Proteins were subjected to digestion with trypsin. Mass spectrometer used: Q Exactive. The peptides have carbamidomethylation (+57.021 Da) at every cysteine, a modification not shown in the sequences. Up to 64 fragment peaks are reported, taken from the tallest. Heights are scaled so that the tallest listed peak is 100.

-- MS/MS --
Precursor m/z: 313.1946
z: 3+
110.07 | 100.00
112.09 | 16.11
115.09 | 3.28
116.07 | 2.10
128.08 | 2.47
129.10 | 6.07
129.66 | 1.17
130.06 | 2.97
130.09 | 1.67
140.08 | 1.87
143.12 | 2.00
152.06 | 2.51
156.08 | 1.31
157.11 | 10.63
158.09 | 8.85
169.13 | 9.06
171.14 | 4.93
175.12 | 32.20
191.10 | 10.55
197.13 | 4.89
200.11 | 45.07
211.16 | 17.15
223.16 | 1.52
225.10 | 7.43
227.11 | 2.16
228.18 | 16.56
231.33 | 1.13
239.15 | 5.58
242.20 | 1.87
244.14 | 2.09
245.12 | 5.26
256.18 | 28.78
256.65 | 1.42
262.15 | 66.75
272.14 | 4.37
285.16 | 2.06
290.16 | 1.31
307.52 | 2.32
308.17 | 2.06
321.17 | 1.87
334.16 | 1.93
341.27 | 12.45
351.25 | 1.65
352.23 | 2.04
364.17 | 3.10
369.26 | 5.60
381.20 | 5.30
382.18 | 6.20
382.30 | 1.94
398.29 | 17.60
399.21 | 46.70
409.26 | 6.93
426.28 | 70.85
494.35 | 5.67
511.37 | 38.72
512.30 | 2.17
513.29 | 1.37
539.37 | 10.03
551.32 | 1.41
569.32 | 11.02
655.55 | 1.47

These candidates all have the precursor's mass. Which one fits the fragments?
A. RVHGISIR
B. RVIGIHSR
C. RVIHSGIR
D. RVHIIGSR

Option B, RVIGIHSR.

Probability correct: 0.99
Ion assignments: immonium H (110.07), b4 (426.28), y2 (262.15), y3 (399.21), y3 2+ (200.11), a5 (511.37), y1 (175.12), b2 (256.18), a4 (398.29), a2 (228.18), immonium R-NH3 (112.09), a3 (341.27), y5 (569.32), y1-H2O (157.11), y3-H2O 2+ (191.10), b5 (539.37), y1-NH3 (158.09), int. HS (225.10), b4-NH3 (409.26), y3-NH3 (382.18), b3 (369.26), b2-NH3 (239.15), y3-H2O (381.20), y2-NH3 (245.12), precursor-NH3 3+ (307.52), y2-H2O (244.14), y5 2+ (285.16), int. GIH (308.17), b3-NH3 (352.23), b3-H2O (351.25), y4 2+ (256.65)